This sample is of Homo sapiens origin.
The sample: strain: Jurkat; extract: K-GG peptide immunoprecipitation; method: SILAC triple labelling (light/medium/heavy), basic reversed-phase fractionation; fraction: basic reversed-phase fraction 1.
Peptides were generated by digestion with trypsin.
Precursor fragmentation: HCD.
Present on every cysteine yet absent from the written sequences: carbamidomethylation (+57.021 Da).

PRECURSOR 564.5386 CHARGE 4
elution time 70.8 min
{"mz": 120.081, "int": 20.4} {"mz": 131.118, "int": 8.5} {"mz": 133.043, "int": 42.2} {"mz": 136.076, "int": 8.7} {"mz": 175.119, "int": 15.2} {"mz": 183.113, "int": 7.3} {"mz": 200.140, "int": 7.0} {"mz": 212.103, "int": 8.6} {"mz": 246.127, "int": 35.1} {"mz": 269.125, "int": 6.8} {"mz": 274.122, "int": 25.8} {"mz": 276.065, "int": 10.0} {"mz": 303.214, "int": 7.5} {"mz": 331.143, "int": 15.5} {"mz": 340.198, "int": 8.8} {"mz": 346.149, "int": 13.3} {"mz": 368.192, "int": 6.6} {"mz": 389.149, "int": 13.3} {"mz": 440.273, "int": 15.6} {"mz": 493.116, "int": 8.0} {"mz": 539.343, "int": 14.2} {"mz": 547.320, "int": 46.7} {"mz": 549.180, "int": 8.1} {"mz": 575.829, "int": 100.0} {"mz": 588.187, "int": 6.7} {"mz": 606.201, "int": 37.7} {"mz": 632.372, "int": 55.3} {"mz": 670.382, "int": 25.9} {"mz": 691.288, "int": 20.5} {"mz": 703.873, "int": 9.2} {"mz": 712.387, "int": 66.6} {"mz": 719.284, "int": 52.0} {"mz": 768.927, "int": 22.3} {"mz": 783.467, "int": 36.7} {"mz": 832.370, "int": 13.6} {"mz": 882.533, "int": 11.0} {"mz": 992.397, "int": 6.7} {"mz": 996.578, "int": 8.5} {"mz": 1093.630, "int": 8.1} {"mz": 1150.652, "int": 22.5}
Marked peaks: {"y(1) +R": 175.119, "y(2) +K": 303.214, "y(3) +H": 440.273, "y(4) +V": 539.343, "y(5) +M": 670.382, "y(6) +L": 783.467, "y(7) +V": 882.533, "y(8) +N": 996.578, "y(9) +P": 1093.630, "y(9)^2+": 547.320, "y(10) +G": 1150.652, "y(10)^2+": 575.829, "y(11)^2+ +I": 632.372, "y(12)^2+ +C": 712.387, "y(13)^2+ +I": 768.927, "b(2) +CD": 276.065, "b(3) +I": 389.149, "b(4) +C": 549.180, "b(5) +G": 606.201, "b(6) +I": 719.284, "b(7) +I": 832.370, "b(8) +C": 992.397, "y(12)-NH3^2+": 703.873, "b(5)-H2O": 588.187, "a(1)": 133.043, "a(6)": 691.288, "PN internal": 212.103, "IC-CO internal": 246.127, "GPN internal": 269.125, "IC internal": 274.122, "ICG internal": 331.143, "GPNV internal": 368.192}
Top hit: CDICGIICIGPNVLMVHKR
How sure: 99%
Mass error: +2.0 ppm | Cleavages seen: 17 of 18 | Observed mass: 2254.125 Da